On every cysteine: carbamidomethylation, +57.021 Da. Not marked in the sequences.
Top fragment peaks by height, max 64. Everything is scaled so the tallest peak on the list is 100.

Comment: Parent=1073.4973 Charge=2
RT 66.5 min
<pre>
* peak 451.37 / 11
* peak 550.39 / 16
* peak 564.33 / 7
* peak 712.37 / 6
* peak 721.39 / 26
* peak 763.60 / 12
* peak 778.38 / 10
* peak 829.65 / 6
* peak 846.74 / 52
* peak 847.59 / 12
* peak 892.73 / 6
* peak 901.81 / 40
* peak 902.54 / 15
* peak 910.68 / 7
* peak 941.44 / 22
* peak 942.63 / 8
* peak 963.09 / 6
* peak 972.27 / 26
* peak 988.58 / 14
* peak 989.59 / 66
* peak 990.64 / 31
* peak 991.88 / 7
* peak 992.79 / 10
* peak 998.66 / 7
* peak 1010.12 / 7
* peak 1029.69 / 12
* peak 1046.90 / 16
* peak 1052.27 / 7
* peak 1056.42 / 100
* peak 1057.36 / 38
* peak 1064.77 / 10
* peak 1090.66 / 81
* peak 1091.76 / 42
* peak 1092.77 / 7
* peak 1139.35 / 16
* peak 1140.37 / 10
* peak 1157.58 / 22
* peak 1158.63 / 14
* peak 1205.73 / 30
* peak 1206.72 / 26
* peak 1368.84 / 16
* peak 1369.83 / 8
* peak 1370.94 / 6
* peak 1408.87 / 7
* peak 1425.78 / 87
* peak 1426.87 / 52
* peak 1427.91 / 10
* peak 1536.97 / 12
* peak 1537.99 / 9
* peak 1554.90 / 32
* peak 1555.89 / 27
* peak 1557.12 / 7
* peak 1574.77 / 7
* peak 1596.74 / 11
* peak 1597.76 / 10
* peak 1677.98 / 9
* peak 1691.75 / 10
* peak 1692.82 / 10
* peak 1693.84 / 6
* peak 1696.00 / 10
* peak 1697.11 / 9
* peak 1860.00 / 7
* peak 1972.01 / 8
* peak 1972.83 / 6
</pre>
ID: YYQHEGYDTPENVVYIR (prob. 0.99)
Modified residues: none | Formula: C98H136N24O31 | Precursor mass error: -0.1 ppm | Explained intensity: 75% | Bonds covered: 13 of 16 | Source protein: Acetyltransferase, GNAT family protein (NWMN_2033, A0A0H3K9N4) | Residues: 73-89 | Organism: Staphylococcus aureus | Order taken from the database: N12-V13, Y15-I16
Marked peaks: 451.37 is y3, 550.39 is y4, 564.33 is a4, 721.39 is b5, 763.60 is y6, 778.38 is b6, 846.74 is y14^2+, 892.73 is y7, 910.68 is y15^2+, 941.44 is b7, 942.63 is b7 M+1, 989.59 is y8, 990.64 is y8 M+1, 1056.42 is b8, 1057.36 is b8 M+1, 1064.77 is parent-H2O^2+, 1090.66 is y9, 1091.76 is y9 M+1, 1157.58 is b9, 1158.63 is b9 M+1, 1205.73 is y10, 1206.72 is y10 M+1, 1368.84 is y11, 1369.83 is y11 M+1, 1408.87 is y12-NH3, 1425.78 is y12, 1426.87 is y12 M+1, 1554.90 is y13, 1555.89 is y13 M+1, 1596.74 is b13, 1597.76 is b13 M+1, 1691.75 is y14, 1692.82 is y14 M+1, 1972.01 is b16, 1972.83 is b16 M+1

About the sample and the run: This one is from Staphylococcus aureus subsp. aureus str. Newman. The enzyme used for digestion was trypsin. Fragmentation method: CID. Fragment tolerance: 0.5 m/z.